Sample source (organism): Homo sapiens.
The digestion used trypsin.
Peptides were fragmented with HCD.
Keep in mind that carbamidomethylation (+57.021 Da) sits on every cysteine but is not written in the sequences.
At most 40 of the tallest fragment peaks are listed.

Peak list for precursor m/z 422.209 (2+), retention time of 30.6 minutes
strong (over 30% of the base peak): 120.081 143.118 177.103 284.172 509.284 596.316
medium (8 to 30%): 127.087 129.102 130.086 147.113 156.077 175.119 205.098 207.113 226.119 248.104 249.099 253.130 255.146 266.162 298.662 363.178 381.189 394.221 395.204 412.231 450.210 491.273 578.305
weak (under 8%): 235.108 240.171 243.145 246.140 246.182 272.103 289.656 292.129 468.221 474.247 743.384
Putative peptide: [Carbamyl]-GFSPQHK
Probability: 0.99
Molecular formula: C37H54N12O11 | Calculated monoisotopic mass: 842.4035 Da | Explained intensity: 70% | Source protein: Protein phosphatase 3 catalytic subunit alpha (PPP3CA, Q08209) | Protein positions: 460-466 | Organism: Homo sapiens | Neutral mass: 842.403 Da | Order taken from the database: none
Explained peaks:
120.08	imm F
129.10	y1-H2O
130.09	y1-NH3
147.11	y1
207.11	internal-FS-CO
226.12	internal-PQ
235.11	internal-FS
248.10	b2
255.15	y4²⁺
266.16	y2-H2O
284.17	y2
289.66	y5-H2O²⁺
298.66	y5²⁺
363.18	internal-PQH
394.22	y3-H2O
395.20	y3-NH3
412.23	y3
450.21	internal-SPQH
491.27	y4-H2O
509.28	y4
578.31	y5-H2O
596.32	y5
743.38	y6